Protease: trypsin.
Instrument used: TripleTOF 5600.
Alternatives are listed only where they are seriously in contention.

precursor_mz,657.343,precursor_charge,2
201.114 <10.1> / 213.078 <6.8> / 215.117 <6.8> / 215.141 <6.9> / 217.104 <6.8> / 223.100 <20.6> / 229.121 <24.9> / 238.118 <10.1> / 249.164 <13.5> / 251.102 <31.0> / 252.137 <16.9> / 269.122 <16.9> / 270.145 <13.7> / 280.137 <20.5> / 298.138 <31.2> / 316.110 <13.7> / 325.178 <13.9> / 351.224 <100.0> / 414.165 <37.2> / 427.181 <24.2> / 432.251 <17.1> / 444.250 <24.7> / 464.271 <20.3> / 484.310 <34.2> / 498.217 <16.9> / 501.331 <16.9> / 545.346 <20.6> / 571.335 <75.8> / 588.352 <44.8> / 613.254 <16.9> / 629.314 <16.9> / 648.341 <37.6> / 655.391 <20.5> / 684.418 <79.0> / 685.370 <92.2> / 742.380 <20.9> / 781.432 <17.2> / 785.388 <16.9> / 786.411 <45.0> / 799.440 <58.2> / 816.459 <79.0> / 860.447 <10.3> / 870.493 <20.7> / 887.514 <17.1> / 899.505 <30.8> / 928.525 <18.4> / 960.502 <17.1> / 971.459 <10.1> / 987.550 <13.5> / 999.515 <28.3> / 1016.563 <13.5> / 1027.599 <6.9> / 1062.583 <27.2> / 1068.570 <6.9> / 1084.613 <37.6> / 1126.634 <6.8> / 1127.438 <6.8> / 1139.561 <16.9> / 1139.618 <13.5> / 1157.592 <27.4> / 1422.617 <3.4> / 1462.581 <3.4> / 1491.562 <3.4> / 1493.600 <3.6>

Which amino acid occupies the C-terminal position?
R (arginine).

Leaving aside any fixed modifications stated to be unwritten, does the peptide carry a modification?
Yes, the following: cyclisation to pyroglutamate on the N-terminus.

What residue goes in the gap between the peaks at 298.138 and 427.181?
Gap 129.043: glutamate (E), residue mass 129.043.

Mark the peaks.
501.331 = y(4)+ | 588.352 = y(5)+ | 351.224 = y(6)++ | 816.459 = y(7)+ | 887.514 = y(8)+ | 444.250 = y(8)++ | 1016.563 = y(9)+ | 298.138 = b(3)+ | 427.181 = b(4)+ | 498.217 = b(5)+ | 613.254 = b(6)+ | 1139.561 = b(11)+ | 571.335 = y(5)-NH3+ | 684.418 = y(6)-NH3+ | 799.440 = y(7)-NH3+ | 870.493 = y(8)-NH3+ | 999.515 = y(9)-NH3+ | 270.145 = a(3)+ | 648.341 = parent-H2O++ | 316.110 = int(EAD)

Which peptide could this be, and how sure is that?
[Gln->pyro-Glu]-QSVEADISGLRR
How sure: 99%
Other candidates: none in contention

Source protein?
IF rod domain-containing protein (GSONMT00073542001, A0A060WEJ3), residues 171 to 182; the same sequence is also encoded elsewhere (other genes: 2).

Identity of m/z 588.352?
Ion: y(5)+. m/z: 588.352. Corresponds to the last 5 residues (SGLRR), charge 1+.

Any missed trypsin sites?
1, located after R11.